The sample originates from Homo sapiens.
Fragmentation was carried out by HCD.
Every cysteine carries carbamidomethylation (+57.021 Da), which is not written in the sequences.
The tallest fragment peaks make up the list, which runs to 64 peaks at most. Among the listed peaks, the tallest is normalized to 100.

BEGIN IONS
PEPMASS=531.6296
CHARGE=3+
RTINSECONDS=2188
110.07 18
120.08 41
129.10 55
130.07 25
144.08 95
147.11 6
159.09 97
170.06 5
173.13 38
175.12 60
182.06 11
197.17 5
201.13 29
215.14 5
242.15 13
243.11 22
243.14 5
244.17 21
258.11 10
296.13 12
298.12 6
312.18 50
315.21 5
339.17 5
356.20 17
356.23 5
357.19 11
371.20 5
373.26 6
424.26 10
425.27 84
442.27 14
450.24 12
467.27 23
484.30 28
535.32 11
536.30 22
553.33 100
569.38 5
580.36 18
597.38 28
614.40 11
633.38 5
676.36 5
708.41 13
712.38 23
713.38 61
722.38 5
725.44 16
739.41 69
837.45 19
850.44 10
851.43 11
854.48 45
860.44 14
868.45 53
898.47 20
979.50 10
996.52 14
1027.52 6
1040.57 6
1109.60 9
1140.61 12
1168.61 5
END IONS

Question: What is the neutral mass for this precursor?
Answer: Using (m/z − 1.00728) × 3, the mass is 1591.867 Da.

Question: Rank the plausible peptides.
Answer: KLNQLQEWQLHR
Confidence: confident, 99%

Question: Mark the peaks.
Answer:
y1 +R: 175.12
y2 +H: 312.18
y3 +L: 425.27
y4 +Q: 553.33
y5 +W: 739.41
y6 +E: 868.45
y7 +Q: 996.52
y8 +L: 1109.60
y10(2+) +NQ: 676.36
b3 +KLN: 356.23
b4 +Q: 484.30
b5 +L: 597.38
b6 +Q: 725.44
b7 +E: 854.48
b8 +W: 1040.57
b9 +Q: 1168.61
y4-17: 536.30
y5-17: 722.38
y6-18: 850.44
y6-17: 851.43
y7-17: 979.50
b4-17: 467.27
b5-17: 580.36
b6-17: 708.41
b7-17: 837.45
a5: 569.38
int. QL: 242.15
int. NQ: 243.11
int. QE: 258.11
int. LNQ: 356.20
int. LQE: 371.20
imm. H: 110.07
imm. W: 159.09

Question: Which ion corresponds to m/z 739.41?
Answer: It is y5 at m/z 739.41: the last 5 residues (WQLHR), charge 1+.

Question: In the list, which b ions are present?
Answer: b3, b4, b5, b6, b7, b8 and b9.

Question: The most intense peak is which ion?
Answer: It is y4 at m/z 553.33: the last 4 residues (QLHR), charge 1+.